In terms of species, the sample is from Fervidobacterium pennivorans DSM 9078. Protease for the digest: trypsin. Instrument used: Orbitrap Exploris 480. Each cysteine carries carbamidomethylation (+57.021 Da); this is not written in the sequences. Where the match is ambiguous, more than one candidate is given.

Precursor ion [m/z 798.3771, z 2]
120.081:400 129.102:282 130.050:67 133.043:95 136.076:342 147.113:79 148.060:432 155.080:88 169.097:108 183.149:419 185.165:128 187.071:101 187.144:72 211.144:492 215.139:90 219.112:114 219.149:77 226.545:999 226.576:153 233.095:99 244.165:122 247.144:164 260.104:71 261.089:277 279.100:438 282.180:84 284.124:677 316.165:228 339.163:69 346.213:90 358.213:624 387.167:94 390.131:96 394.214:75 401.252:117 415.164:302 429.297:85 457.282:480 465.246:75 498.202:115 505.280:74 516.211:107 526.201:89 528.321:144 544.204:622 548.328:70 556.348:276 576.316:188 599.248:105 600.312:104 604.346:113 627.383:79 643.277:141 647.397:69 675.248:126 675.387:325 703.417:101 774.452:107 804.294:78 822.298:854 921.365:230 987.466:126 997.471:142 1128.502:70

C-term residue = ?
Glutamate (E)

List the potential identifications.
FAPIFVVPGEMEME (prob. 99%)

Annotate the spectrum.
120.081 -> immonium F | 130.050 -> y1-H2O | 148.060 -> y1 | 219.112 -> b2 | 261.089 -> y2-H2O | 279.100 -> y2 | 282.180 -> internal-API | 284.124 -> internal-PGE | 316.165 -> b3 | 346.213 -> internal-FVV | 358.213 -> internal-PIF | 390.131 -> y3-H2O | 415.164 -> internal-PGEM | 457.282 -> internal-PIFV | 544.204 -> internal-PGEME | 556.348 -> internal-PIFVV | 576.316 -> b5 | 675.248 -> internal-PGEMEM | 675.387 -> b6 | 774.452 -> b7 | 804.294 -> y7-H2O | 822.298 -> y7 | 921.365 -> y8